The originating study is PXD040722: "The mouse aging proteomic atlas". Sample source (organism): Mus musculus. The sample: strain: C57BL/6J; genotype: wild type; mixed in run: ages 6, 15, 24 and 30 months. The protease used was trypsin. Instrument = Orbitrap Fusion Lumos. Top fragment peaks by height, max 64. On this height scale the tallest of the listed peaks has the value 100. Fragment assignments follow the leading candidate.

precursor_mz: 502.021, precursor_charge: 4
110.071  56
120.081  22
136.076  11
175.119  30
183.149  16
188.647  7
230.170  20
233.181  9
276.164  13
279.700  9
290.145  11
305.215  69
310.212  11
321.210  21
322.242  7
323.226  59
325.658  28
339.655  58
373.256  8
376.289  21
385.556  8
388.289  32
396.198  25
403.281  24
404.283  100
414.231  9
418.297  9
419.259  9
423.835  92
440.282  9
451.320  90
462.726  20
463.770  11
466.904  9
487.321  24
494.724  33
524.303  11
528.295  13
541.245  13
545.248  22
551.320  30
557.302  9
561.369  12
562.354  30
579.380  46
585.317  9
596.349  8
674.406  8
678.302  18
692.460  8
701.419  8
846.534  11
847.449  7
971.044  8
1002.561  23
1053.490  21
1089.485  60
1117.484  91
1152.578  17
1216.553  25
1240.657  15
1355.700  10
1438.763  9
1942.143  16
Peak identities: 451.320 = y1 | 579.380 = y2 | 692.460 = y3 | 528.295 = y6^2+ | 585.317 = y7^2+ | 1240.657 = y8 | 404.283 = b1 | 551.320 = b2 | 1117.484 = b7 | 1216.553 = b8 | 561.369 = y2-H2O | 562.354 = y2-NH3 | 487.321 = b2-CH4SO | 701.419 = b4-CH4SO | 1053.490 = b7-CH4SO | 376.289 = a1 | 1089.485 = a7 | 310.212 = VPI internal | 305.215 = whole tag
Interpretation: [TMTpro]-VM[Oxidation]VDANEVPIQK[TMTpro] + a calcium ion in place of two protons (+37.947 Da) (site open)
Chance of being right: 90%
Protein's organism: Mus musculus